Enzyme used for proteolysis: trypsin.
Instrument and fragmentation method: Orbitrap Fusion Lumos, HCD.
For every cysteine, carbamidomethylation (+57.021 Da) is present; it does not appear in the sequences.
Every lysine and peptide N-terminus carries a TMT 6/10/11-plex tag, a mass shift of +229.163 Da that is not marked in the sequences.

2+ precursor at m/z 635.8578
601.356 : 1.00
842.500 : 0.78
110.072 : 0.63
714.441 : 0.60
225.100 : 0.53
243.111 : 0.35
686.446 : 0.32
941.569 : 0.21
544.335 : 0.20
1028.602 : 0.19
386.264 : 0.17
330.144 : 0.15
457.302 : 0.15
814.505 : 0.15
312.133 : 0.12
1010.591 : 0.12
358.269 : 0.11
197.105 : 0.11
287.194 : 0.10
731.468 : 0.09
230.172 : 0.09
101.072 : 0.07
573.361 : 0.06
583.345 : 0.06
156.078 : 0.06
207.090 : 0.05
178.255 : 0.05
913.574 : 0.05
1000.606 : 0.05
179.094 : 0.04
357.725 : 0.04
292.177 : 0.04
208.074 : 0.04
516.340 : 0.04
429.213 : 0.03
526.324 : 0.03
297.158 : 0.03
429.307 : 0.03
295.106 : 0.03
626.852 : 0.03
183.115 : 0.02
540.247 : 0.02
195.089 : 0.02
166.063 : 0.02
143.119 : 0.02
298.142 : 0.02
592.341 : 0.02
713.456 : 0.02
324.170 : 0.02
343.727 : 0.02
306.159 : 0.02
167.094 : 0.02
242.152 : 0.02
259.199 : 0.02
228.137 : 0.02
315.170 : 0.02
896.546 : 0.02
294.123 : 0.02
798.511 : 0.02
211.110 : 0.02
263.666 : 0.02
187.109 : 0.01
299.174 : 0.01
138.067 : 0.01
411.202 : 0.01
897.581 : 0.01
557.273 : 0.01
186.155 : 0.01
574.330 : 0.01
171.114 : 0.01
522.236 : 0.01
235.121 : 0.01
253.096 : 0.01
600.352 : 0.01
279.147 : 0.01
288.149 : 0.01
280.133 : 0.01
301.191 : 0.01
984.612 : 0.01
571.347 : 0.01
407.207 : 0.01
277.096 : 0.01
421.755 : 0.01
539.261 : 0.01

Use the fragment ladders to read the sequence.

The neutral mass of the precursor (m/z 635.8578, 2+) is 1269.701 Da.

Starting from water plus a proton (19.018), the y series reads from the C-terminus:
y2 243.111: +224.093 = a gap that fits H + S (order open)
y3 330.144: +87.033 = S
y4 429.213: +99.069 = V
y5 557.273: +128.060 = Q
Last y ion to whole peptide (MH+): 713.44 = a gap (residues unknown)

We read the b series from the N-terminus, starting from a proton (1.007):
b1 287.194: +286.187 = G with the terminal +229.16
b2 386.264: +99.070 = V
b3 457.302: +71.038 = A
b4 544.335: +87.033 = S
b5 601.356: +57.021 = G
b6 714.441: +113.085 = L/I
b7 842.500: +128.059 = Q
b8 941.569: +99.069 = V
b9 1028.602: +87.033 = S
MH+ - H2O - last b ion: 224.10 = a gap that fits H + S (order open)

Reading, N- to C-terminus: GVASGLQVS<224.093> (unresolved stretches are given as masses). L = Leu or Ile.

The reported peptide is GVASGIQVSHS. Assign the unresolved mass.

224.093 Da is HS, whose residues add up to 224.091.
Whole peptide: calculated 1269.688 Da, measured 1269.701.

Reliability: 99%
Peak assignments: 101.07 is Imm-Q, 110.07 is Imm-H, 143.12 is int. VA-CO, 171.11 is int. VA, 187.11 is int. VS, 225.10 is y2-H2O+, 228.14 is int. QV, 230.17 is intact tag, 242.15 is int. IQ, 243.11 is y2+, 259.20 is a1+, 287.19 is b1+, 297.16 is int. QVS-H2O, 299.17 is int. GIQ, 306.16 is int. VSH-H2O, 312.13 is y3-H2O+, 315.17 is int. QVS, 324.17 is int. VSH, 330.14 is y3+, 358.27 is a2+, 386.26 is b2+, 411.20 is y4-H2O+, 429.21 is y4+, 429.31 is a3+, 457.30 is b3+, 516.34 is a4+, 526.32 is b4-H2O+, 539.26 is y5-H2O+, 540.25 is y5-NH3+, 544.34 is b4+, 557.27 is y5+, 573.36 is a5+, 574.33 is b10-H2O++, 583.35 is b5-H2O+, 601.36 is b5+, 626.85 is parent-H2O++, 686.45 is a6+, 714.44 is b6+, 814.51 is a7+, 842.50 is b7+, 913.57 is a8+, 941.57 is b8+, 1000.61 is a9+, 1010.59 is b9-H2O+, 1028.60 is b9+